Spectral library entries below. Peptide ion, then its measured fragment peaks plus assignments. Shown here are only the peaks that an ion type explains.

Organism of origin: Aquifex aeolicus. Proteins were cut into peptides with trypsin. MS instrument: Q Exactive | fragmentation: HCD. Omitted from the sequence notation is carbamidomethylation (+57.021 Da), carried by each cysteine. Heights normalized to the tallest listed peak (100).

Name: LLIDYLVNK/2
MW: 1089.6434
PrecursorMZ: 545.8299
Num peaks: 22
185.165 17 internal LV-CO
199.180 100 a2
201.123 9 internal ID-CO
213.161 5 internal LV
227.175 46 b2
229.117 11 internal ID
244.129 8 y2-NH3
249.160 6 internal YL-CO
261.156 30 y2
277.154 4 internal YL
279.097 8 internal DY
360.224 20 y3
376.224 5 internal YLV
392.181 36 internal IDY
473.307 9 y4
491.249 11 internal DYLV
505.264 15 internal LIDY
618.350 5 b5
636.375 21 y5
751.397 34 y6
864.482 66 y7
977.562 10 y8
Estimated probability: 99%

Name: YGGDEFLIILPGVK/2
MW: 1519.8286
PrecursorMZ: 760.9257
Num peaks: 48
155.081 5 internal PG
173.055 3 internal GD
193.097 6 a2
199.180 2 internal LI-CO
221.092 15 b2
227.174 4 internal LI
230.078 5 internal GGD
245.076 5 internal DE
246.181 3 y2
249.123 3 internal EF-CO
254.149 8 internal PGV
277.118 7 internal EF
278.113 9 b3
286.175 12 y3-NH3
302.097 3 internal GDE
303.202 5 y3
340.259 4 internal LII
359.119 5 internal GGDE
367.233 4 internal LPGV
372.191 3 internal EFL-H2O
374.244 5 internal FLI
382.244 3 y4-H2O
390.201 3 internal EFL
392.144 3 internal DEF
393.140 19 b4
400.255 100 y4
449.166 3 internal GDEF
487.326 3 internal FLII
494.189 5 a5
503.289 2 internal EFLI
504.172 5 b5-H2O
513.339 27 y5
522.183 7 b5
626.422 31 y6
651.242 3 b6-H2O
739.506 38 y7
754.343 4 a7
764.330 2 b7-H2O
782.333 8 b7
852.590 34 y8
867.429 3 a8
895.412 6 b8
999.658 23 y9
1008.509 4 b9
1128.702 8 y10
1243.728 3 y11
1300.753 6 y12
1357.769 10 y13
Estimated probability: 90%

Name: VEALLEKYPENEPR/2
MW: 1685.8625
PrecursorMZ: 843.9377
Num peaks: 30
175.120 9 y1
185.127 6 internal AL
201.122 10 a2
229.118 33 b2
272.172 59 y2
298.213 8 internal ALL
300.156 69 b3
314.171 10 internal EAL
371.226 7 internal LEK
385.245 18 a4
401.219 6 y3
413.238 33 b4
427.256 12 internal EALL
515.254 16 y4
526.326 16 b5
627.370 7 a6
637.823 9 y10++
655.370 19 b6
694.362 12 y11++
729.884 30 y12++
741.352 100 y6
794.400 7 y13++
904.416 95 y7
928.524 11 b8-H2O
946.528 22 b8
1032.508 65 y8
1161.551 72 y9
1274.640 46 y10
1415.722 8 b12
1458.760 12 y12
Estimated probability: 99%

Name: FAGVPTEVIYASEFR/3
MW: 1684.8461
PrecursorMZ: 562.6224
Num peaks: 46
157.097 2 internal GV
158.092 4 y1-NH3
171.113 6 internal PT-CO
175.119 10 y1
181.096 4 internal PT-H2O
185.165 4 internal VI-CO
191.118 13 a2
197.128 9 internal VP
199.109 5 internal PT
201.123 4 internal EV-CO
207.113 9 internal YA-CO
213.088 4 internal TE-H2O
213.159 4 internal VI
217.081 3 internal SE
219.112 13 b2
229.119 2 internal EV
231.097 3 internal TE
235.107 5 internal YA
276.135 14 b3
305.160 4 y2-NH3
310.142 11 internal PTE-H2O
322.187 21 y2
328.151 18 internal PTE
347.208 15 a4
375.201 10 b4
386.688 2 y6++
427.218 23 internal VPTE
451.230 9 y3
538.262 41 y4
540.305 5 internal PTEVI
591.296 4 y5-H2O
609.299 59 y5
656.336 4 y11++
674.348 6 a7
684.337 7 b7-H2O
702.345 28 b7
754.349 4 y6-H2O
755.341 5 y6-NH3
772.361 100 y6
783.404 4 b8-H2O
801.415 16 b8
885.448 28 y7
914.501 4 b9
984.517 9 y8
1113.555 4 y9
1214.621 4 y10
Estimated probability: 99%